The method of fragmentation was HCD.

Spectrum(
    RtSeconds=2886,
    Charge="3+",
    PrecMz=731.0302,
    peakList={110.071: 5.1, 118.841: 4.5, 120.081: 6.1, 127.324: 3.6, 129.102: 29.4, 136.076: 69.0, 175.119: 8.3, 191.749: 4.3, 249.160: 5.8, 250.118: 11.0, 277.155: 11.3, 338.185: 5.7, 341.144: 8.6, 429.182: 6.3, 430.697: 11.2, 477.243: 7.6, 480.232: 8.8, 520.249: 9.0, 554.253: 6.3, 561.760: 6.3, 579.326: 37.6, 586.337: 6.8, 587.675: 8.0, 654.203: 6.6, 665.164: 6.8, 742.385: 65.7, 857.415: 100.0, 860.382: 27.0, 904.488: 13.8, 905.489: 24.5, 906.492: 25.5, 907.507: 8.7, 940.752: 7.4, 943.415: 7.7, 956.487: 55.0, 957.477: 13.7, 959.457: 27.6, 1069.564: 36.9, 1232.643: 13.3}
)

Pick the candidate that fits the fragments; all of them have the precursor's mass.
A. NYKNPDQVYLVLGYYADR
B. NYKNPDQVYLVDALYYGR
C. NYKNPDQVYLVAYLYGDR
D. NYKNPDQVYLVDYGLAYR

Choice D (NYKNPDQVYLVDYGLAYR). b and y ions matched: 12 for A, 13 for B, 12 for C and 15 for D.

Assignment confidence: almost certain, 99%
Identified fragments: [(857.415, "y7"), (136.076, "Imm-Y"), (742.385, "y6"), (956.487, "y8"), (579.326, "y5"), (1069.564, "y9"), (959.457, "b8"), (860.382, "b7"), (957.477, "y16 2+"), (1232.643, "y10"), (277.155, "int. YL"), (430.697, "b7 2+"), (250.118, "a2"), (520.249, "b4"), (480.232, "b8 2+"), (341.144, "int. PDQ"), (175.119, "y1"), (561.760, "b9 2+"), (249.160, "int. YL-CO"), (338.185, "y2")]